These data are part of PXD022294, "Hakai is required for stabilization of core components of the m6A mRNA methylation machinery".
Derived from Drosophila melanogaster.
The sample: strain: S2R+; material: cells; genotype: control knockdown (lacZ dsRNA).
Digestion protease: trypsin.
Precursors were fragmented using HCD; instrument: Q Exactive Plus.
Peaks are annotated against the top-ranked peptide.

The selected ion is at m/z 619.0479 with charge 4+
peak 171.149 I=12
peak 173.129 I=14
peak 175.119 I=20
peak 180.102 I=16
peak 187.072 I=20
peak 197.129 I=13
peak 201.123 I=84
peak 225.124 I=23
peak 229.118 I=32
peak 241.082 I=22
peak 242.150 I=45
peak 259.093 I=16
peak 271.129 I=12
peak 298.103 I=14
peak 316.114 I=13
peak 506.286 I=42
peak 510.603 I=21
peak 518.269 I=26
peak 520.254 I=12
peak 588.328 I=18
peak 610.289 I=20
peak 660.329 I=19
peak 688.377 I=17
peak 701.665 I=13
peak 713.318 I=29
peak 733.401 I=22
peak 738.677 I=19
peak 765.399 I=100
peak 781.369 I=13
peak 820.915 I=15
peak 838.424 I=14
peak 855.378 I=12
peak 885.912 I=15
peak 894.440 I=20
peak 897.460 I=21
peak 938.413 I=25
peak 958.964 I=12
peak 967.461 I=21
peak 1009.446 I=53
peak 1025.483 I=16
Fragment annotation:
* 175.12 = y1 +R
* 897.46 = y7
* 660.33 = y11^2+
* 765.40 = y13^2+ +PL
* 510.60 = y13^3+
* 894.44 = y15^2+ +EE
* 958.96 = y16^2+ +E
* 701.67 = y18^3+ +GE
* 242.15 = b2 +LQ
* 733.40 = y13-CH4SO^2+
* 820.92 = y14-H2O^2+
* 225.12 = b2-NH3
* 298.10 = internal-EGE-H2O
* 316.11 = internal-EGE
* 520.25 = internal-PLGHD
Call: LQEGEEEEPLGHDLPEHM[Oxidation]LVR (0.90)
Molecular formula: C105H165N29O38S; Mass error: +1.4 ppm; Explained intensity: 39%; Bonds covered: 8 of 20; Neutral mass: 2472.162 Da; Order not fixed by the main ion series: L1-Q2, G4-E5, P9-L10, G11-L14, P15-V20